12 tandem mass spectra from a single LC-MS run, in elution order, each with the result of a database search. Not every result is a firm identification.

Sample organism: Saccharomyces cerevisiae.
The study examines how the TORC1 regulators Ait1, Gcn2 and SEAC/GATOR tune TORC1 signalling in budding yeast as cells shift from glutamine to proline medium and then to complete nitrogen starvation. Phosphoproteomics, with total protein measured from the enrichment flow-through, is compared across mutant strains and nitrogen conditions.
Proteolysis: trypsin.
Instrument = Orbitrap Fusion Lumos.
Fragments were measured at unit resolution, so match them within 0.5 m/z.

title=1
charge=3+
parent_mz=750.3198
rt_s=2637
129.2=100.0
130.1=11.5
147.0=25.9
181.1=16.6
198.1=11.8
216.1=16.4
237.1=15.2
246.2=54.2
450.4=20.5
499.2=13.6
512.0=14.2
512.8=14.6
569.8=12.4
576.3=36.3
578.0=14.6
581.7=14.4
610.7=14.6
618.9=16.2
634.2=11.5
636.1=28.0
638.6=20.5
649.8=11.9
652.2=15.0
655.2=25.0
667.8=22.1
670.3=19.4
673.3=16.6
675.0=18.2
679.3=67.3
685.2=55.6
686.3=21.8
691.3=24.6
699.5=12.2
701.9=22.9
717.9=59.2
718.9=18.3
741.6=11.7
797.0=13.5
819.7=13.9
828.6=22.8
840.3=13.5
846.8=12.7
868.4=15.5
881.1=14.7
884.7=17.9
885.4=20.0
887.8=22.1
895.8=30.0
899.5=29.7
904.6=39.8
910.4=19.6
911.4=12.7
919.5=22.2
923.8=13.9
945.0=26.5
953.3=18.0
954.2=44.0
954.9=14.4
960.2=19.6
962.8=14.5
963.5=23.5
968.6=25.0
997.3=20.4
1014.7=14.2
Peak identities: y1 +K (147.0), y2 +V (246.2), y9 (997.3), b2 +KS (216.1), b8 (885.4), b12++ (655.2), b17++ (945.0), y1-H2O (129.2), y9-H3PO4 (899.5), y11-H3PO4++ (576.3), y16-H3PO4++ (828.6), y18-H3PO4++ (968.6), b2-H2O (198.1), b11-H3PO4++ (578.0), b17-H3PO4++ (895.8), y9++ or b14+++ (499.2), b8-NH3 or y16-H2O++ (868.4), precursor-H3PO4+++ (717.9)
Candidate peptides:
1) KSS[Phospho]ISNTSDHDGANRAS[Phospho]DVK (confidence 35%)
2) KSSIS[Phospho]NTSDHDGANRAS[Phospho]DVK (confidence 30%)
3) KSSISNTS[Phospho]DHDGANRAS[Phospho]DVK (confidence 20%)
4) KSSISNT[Phospho]SDHDGANRAS[Phospho]DVK (confidence 10%)
The fragments leave the site open.
Protein match: Uncharacterized protein YMR295C (YMR295C, Q03559)
Species: Saccharomyces cerevisiae
Precursor neutral mass: 2247.938 Da

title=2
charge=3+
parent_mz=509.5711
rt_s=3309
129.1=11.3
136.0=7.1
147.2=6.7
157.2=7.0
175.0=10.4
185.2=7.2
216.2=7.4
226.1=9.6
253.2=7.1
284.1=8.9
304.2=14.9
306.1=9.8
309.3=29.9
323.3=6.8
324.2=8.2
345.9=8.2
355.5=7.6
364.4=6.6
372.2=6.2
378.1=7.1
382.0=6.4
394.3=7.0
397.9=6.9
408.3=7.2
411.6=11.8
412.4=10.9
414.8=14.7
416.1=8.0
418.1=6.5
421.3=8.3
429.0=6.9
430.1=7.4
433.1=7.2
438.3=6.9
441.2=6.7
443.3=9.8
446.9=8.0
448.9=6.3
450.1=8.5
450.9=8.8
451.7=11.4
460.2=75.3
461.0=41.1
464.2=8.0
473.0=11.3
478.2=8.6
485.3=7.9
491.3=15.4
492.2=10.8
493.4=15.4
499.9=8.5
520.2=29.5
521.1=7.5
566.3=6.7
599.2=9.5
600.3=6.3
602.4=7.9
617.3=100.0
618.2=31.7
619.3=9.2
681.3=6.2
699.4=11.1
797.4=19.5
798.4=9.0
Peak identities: y1 +R (175.0), y2 +E (304.2), y3 +E (433.1), y4 +S (520.2), y5 +P (617.3), y5++ (309.3), b7 (797.4), y5-H2O (599.2), b2-NH3 (226.1), b4-NH3 or y8-H2O++ (464.2), y4 M+1 (521.1), y5 M+1 (618.2), b7 M+1 (798.4)
Candidate peptides:
1) KNS[Phospho]ATTNLPSEER (confidence 60%)
2) KNSATT[Phospho]NLPSEER (confidence 25%)
3) KNSAT[Phospho]TNLPSEER (confidence 10%)
The fragments leave the site open.
Protein match: AP-1-like transcription factor YAP4 (CIN5, P40917)
Species: Saccharomyces cerevisiae
Precursor neutral mass: 1525.691 Da

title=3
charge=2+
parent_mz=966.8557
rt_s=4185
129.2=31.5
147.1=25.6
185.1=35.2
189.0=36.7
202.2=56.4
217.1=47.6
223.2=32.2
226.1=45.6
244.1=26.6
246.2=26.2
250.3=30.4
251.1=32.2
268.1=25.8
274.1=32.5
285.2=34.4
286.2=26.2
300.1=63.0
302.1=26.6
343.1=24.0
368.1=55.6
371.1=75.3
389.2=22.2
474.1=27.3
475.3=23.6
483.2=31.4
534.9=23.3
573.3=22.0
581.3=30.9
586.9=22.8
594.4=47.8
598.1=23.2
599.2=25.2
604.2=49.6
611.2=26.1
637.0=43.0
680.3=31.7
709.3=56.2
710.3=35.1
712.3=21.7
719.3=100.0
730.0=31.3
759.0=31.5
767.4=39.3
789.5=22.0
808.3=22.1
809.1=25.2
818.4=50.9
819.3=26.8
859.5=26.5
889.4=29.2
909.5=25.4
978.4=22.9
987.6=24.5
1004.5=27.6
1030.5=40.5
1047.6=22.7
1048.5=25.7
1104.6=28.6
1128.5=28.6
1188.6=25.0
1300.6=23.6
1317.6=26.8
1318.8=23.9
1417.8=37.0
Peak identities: y1 +K (147.1), y2 +V (246.2), y4 +ND (475.3), y5 +E (604.2), y6 +D (719.3), y7 +V (818.4), y8 +A (889.4), y9 +D (1004.5), b2 +SE (217.1), b3 +G (274.1), b4 +D (389.2), y1-H2O (129.2), y3-H2O (343.1), y12-H3PO4 (1317.6), b4-H2O (371.1), a2 (189.0), y7 M+1 (819.3), y12-H3PO4 M+1 (1318.8)
Candidate peptides:
1) SEGDEES[Phospho]DDAVDENDVK (confidence 98%)
Modified residues: phosphorylation on S7
Chemical formula: C71H110N19O42P
Precursor mass error: +9.1 ppm
Protein match: Protein STU1 (STU1, P38198)
Species: Saccharomyces cerevisiae
Precursor neutral mass: 1931.697 Da
Stretches of unproven order: S1-E2, E5-D8, N14-D15

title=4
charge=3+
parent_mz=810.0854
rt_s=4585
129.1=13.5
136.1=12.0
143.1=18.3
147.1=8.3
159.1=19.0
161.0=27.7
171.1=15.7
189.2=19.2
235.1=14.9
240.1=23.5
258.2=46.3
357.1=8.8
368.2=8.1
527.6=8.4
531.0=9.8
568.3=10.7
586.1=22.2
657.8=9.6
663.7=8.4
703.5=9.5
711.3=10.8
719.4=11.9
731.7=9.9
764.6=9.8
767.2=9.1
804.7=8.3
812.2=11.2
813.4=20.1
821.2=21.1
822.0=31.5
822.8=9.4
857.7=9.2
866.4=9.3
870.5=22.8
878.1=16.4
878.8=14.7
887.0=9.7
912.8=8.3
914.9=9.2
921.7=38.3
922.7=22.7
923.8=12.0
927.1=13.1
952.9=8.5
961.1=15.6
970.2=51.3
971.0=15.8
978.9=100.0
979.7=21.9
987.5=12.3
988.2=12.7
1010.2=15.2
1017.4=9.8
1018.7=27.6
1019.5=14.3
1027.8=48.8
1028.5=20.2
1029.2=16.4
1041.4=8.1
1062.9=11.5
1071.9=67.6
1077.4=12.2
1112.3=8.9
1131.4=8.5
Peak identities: y1 +K (147.1), y14++ (813.4), y15++ +N (870.5), y16++ +L (927.1), y18++ +NS (1027.8), y19++ +V (1077.4), b2 +ST (189.2), y1-H2O (129.1), y5-H2O (568.3), y14-H3PO4++ (764.6), y16-H3PO4++ (878.1), y18-H3PO4++ (978.9), y20-H3PO4++ (1071.9), b2-H2O (171.1), b3-H2O (258.2), b4-H2O (357.1), b10-H2O (987.5), a2 (161.0), b18++ or y17++ (970.2)
Candidate peptides:
1) STSVNSLNTTSLASRRS[Phospho]PLQTK (confidence 65%)
2) STSVNSLNTTSLASRRSPLQT[Phospho]K (confidence 30%)
The fragments leave the site open.
Protein match: Vacuolar fusion protein MON1 (MON1, P53129)
Species: Saccharomyces cerevisiae
Precursor neutral mass: 2427.234 Da

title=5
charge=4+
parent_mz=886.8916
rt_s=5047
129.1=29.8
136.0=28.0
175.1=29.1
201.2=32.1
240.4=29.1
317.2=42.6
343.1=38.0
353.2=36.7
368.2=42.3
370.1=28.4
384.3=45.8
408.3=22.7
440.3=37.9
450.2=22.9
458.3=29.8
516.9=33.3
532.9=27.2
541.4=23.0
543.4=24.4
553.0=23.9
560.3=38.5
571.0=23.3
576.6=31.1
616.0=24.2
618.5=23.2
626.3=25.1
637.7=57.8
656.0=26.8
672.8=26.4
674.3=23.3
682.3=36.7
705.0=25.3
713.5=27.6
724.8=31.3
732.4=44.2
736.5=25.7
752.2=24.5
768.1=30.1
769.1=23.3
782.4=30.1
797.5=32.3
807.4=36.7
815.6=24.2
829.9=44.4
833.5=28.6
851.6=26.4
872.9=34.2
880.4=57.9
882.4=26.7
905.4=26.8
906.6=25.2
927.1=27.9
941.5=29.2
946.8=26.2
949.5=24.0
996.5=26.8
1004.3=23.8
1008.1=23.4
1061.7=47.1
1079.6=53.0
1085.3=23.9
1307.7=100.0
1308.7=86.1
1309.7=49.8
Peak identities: y1 +R (175.1), y8 (807.4), y11 +NSA (1079.6), b6++ (384.3), b7 +I (880.4), b27+++ (1004.3), imm(Y) (136.0)
Candidate peptides:
1) HYEEAHISTS[Phospho]PNTTNMSQIPM[Oxidation]NSAGNTSSSVR (confidence 30%)
2) HYEEAHISTSPNT[Phospho]TNM[Oxidation]SQIPMNSAGNTSSSVR (confidence 30%)
3) HYEEAHISTSPNTTNMS[Phospho]QIPM[Oxidation]NSAGNTSSSVR (confidence 5%)
4) HYEEAHIST[Phospho]SPNTTNMSQIPM[Oxidation]NSAGNTSSSVR (confidence 5%)
The fragments leave the site open.
Precursor neutral mass: 3543.537 Da

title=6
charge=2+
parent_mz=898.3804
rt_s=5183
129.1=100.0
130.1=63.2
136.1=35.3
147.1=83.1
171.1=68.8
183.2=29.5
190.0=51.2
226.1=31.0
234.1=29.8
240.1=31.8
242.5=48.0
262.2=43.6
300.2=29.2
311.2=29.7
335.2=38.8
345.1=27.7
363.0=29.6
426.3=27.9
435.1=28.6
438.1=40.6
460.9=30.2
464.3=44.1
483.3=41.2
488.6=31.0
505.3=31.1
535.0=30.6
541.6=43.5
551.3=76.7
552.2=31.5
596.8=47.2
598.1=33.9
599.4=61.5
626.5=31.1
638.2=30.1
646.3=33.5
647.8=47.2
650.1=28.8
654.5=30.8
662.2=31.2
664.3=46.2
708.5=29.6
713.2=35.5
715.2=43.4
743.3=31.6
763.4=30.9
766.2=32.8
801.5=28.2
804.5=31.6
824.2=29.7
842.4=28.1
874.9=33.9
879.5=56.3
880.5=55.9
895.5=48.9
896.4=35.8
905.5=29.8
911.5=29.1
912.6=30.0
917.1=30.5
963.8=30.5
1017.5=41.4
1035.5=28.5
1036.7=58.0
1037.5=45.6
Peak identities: y1 +K (147.1), y2 +D (262.2), y3 +T (363.0), y4 +T (464.3), y5 +S (551.3), y6 +I (664.3), y8 +TN (879.5), y10 +GV (1035.5), y1-H2O (129.1), imm(Y) (136.1), y5 M+1 (552.2)
Candidate peptides:
1) S[Phospho]NDSNYGVTNISTTDK (confidence 50%)
2) SNDS[Phospho]NYGVTNISTTDK (confidence 45%)
The fragments leave the site open.
Protein match: Regulator of Ty1 transposition protein 103 (RTT103, Q05543)
Species: Saccharomyces cerevisiae
Precursor neutral mass: 1794.746 Da

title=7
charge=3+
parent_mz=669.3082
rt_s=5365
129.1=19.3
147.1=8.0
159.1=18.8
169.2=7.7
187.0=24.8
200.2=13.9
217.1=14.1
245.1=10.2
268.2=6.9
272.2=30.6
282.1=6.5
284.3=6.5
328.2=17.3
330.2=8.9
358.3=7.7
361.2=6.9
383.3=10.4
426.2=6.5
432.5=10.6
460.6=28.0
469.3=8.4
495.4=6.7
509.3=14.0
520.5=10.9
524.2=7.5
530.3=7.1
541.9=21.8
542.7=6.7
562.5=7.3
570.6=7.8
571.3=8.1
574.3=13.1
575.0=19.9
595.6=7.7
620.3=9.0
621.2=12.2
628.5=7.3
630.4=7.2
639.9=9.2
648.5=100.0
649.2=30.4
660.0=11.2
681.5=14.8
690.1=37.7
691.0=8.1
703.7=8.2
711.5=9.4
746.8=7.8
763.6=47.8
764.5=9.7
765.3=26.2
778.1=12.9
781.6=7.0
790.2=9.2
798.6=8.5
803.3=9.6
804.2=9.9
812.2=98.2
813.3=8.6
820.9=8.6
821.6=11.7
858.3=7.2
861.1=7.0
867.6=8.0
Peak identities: y2 +PR (272.2), y6 (765.3), y11++ (648.5), y13++ +FT[Phospho] (812.2), y14++ +P (861.1), b2 +DA (187.0), b5 +VPF (530.3), b11++ (621.2), b2-H2O (169.2), b3-H2O (268.2), b16-H3PO4++ (867.6), a2 (159.1), b4 or y6++ (383.3), y8++ or b8-H2O++ (469.3), y12-H3PO4++ or b12-H2O++ (690.1), y13-H3PO4++ or b13++ (763.6), b7-H2O or b14-H2O++ (790.2)
Candidate peptides:
1) DAVPFT[Phospho]PFNGDREAHPR (confidence 99%)
Modified residues: phosphorylation on T6
Chemical formula: C85H125N26O29P
Precursor mass error: +9.2 ppm
Protein match: RNA polymerase II transcription factor B subunit 3 (TFB3, Q03290)
Species: Saccharomyces cerevisiae
Precursor neutral mass: 2004.903 Da
Stretches of unproven order: D1-A2, P7-D11, R12-H15, P16-R17

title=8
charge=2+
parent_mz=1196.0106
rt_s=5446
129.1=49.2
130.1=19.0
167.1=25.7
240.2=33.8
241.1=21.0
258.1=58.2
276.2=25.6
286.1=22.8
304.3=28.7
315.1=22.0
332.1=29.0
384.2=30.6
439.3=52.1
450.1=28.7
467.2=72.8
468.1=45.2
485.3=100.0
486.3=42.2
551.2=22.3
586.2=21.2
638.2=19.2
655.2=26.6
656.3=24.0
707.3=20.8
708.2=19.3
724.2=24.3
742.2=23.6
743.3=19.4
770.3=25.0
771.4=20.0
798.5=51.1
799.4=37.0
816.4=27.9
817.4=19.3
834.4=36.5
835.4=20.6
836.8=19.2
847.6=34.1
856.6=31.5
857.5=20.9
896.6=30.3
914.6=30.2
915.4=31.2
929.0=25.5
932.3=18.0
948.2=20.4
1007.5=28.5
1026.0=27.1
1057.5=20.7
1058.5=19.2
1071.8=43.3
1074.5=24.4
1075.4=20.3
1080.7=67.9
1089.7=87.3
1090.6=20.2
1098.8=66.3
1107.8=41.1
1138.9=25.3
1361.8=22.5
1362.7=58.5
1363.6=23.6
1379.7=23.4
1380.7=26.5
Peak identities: y2 +EK (276.2), y3 +Y (439.3), y4 +F (586.2), y7 +S[Phospho]SS[Phospho] (1007.5), y14++ (896.6), b3 +KGE (315.1), b8 (834.4), y1-H2O (129.1), y5-H3PO4 (655.2), y6-H3PO4 (742.2), y11-H3PO4 (1362.7), b4-H2O (384.2), b5-H2O (485.3), b8-H2O (816.4), b9-NH3 (914.6), b5-H2O M+1 (486.3), b8 M+1 (835.4)
Candidate peptides:
1) KGESTPPHPPENLS[Phospho]SS[Phospho]FYEK (confidence 35%)
2) KGESTPPHPPENLS[Phospho]S[Phospho]SFYEK (confidence 35%)
3) KGESTPPHPPENLSS[Phospho]S[Phospho]FYEK (confidence 20%)
The fragments leave the site open.
Protein match: Aspartokinase (HOM3, P10869)
Species: Saccharomyces cerevisiae
Precursor neutral mass: 2390.007 Da

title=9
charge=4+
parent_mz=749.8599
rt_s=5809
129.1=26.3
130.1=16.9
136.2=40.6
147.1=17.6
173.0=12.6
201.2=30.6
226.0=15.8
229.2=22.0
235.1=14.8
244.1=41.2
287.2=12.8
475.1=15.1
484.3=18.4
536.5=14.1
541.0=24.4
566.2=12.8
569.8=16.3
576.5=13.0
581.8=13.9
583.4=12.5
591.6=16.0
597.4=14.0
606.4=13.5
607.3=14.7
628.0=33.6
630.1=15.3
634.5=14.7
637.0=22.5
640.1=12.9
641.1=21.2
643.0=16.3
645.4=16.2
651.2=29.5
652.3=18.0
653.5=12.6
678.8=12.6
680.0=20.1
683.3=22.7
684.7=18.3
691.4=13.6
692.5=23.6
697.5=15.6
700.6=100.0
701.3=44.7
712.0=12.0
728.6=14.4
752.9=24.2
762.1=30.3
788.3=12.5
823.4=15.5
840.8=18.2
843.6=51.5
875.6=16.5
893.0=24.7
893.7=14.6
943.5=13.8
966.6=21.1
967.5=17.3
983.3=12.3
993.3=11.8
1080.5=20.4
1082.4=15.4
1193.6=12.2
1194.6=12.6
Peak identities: y1 +K (147.1), y2 +P (244.1), y8 (943.5), y9 +H (1080.5), y9++ (541.0), y10 +I (1193.6), y10++ (597.4), y13++ +ETV (762.1), y14++ +Y (843.6), y15++ +V (893.0), y17++ +SI (993.3), y1-H2O (129.1), b10-NH3 (1082.4), y12++ or y6-NH3 (697.5), imm(Y) (136.2)
Candidate peptides:
1) S[Phospho]KNDSPSDTSIVYETVIHDNDLNKPK (confidence 45%)
2) SKNDS[Phospho]PSDTSIVYETVIHDNDLNKPK (confidence 35%)
3) SKNDSPS[Phospho]DTSIVYETVIHDNDLNKPK (confidence 5%)
The fragments leave the site open.
Protein match: Chromatin structure-remodeling complex subunit RSC7 (NPL6, P32832)
Species: Saccharomyces cerevisiae
Precursor neutral mass: 2995.410 Da

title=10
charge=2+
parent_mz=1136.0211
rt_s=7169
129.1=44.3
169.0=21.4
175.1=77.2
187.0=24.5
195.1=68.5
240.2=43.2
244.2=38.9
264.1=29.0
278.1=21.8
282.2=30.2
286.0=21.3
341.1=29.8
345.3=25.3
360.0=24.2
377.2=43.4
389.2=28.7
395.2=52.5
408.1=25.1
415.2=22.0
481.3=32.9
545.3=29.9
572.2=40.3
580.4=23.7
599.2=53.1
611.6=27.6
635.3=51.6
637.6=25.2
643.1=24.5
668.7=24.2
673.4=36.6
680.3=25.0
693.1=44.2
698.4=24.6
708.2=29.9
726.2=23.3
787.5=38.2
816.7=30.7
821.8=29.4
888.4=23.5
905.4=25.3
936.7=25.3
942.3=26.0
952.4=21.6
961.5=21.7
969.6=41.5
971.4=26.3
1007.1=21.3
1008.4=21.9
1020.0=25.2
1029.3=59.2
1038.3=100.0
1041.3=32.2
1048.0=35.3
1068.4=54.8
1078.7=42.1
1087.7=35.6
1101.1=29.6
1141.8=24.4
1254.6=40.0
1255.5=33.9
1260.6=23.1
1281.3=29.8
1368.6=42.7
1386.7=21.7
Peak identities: y1 +R (175.1), y3 +LT (389.2), b2 +HG (195.1), b3 +S (282.2), b4 +L (395.2), b6 +QG (580.4), b8 +GA (708.2), y5-H3PO4 (572.2), y6-H3PO4 (673.4), b3-H2O (264.1), b4-H2O (377.2), a8 (680.3)
Candidate peptides:
1) HGSLQGGAIADVNS[Phospho]ITNS[Phospho]LTR (confidence 80%)
2) HGSLQGGAIADVNS[Phospho]IT[Phospho]NSLTR (confidence 10%)
3) HGSLQGGAIADVNS[Phospho]ITNSLT[Phospho]R (confidence 5%)
The fragments leave the site open.
Protein match: Lysine-specific permease (LYP1, P32487)
Species: Saccharomyces cerevisiae
Precursor neutral mass: 2270.028 Da

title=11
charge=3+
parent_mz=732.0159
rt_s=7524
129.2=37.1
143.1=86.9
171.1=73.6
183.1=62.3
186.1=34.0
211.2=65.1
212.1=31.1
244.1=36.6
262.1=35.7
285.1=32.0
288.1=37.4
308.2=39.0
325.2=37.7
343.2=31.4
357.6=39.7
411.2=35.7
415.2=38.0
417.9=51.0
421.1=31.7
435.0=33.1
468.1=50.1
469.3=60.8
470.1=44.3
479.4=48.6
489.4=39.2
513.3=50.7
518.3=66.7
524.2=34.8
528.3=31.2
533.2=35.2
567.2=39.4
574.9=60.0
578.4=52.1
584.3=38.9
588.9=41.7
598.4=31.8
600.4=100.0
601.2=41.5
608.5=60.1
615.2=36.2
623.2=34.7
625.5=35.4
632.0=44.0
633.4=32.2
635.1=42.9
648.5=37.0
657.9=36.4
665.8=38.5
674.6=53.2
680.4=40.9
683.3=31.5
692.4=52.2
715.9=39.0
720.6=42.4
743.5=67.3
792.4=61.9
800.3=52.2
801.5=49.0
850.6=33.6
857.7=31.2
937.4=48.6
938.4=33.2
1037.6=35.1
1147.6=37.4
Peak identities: y2 +SR (262.1), y5 +PLQ (600.4), y9++ (574.9), y10++ +P (623.2), y14++ (850.6), b2 +AV (171.1), b3 +N (285.1), y8-H3PO4 (937.4), a2 (143.1), y5 M+1 (601.2), y8-H3PO4 M+1 (938.4)
Candidate peptides:
1) AVNPLVTSS[Phospho]PIHMS[Phospho]PLQSR (confidence 75%)
2) AVNPLVTSS[Phospho]PIHMSPLQS[Phospho]R (confidence 10%)
3) AVNPLVTS[Phospho]SPIHMS[Phospho]PLQSR (confidence 5%)
The fragments leave the site open.
Protein match: CDC5 pindle pole body anchor protein 1 (CSA1, Q06616)
Species: Saccharomyces cerevisiae
Precursor neutral mass: 2193.026 Da

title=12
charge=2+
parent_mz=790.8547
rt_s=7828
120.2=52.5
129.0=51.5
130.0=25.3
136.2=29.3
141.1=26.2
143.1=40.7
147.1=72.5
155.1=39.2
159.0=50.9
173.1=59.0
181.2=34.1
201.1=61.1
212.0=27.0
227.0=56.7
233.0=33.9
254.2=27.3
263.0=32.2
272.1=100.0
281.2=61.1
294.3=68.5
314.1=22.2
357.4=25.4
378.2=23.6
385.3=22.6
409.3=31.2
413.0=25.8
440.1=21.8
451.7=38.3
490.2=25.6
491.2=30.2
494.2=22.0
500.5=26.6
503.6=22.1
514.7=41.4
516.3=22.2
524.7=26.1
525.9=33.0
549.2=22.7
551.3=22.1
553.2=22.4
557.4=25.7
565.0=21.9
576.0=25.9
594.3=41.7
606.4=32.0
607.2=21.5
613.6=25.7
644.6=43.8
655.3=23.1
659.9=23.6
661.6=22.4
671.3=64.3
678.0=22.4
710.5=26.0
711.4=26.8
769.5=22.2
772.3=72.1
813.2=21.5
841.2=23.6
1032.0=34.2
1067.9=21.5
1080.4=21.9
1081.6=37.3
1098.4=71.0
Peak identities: y1 +K (147.1), y2 +F (294.3), y3 +D (409.3), y5 +FD (671.3), y6 +T (772.3), y10++ (655.3), b2 +TG (159.0), b3 +L (272.1), b4 +L (385.3), y1-H2O (129.0), y9-H3PO4 (1098.4), y10-H3PO4++ (606.4), b2-H2O (141.1), b3-H2O (254.2), imm(F) (120.2)
Candidate peptides:
1) TGLLES[Phospho]QTFDDFK (confidence 95%)
Modified residues: phosphorylation on S6
Chemical formula: C67H102N15O27P
Precursor mass error: +8.9 ppm
Protein match: Low affinity K(+) transporter 1 (KCH1, P47114)
Species: Saccharomyces cerevisiae
Precursor neutral mass: 1579.695 Da
Stretches of unproven order: T1-G2, E5-Q7, F9-D10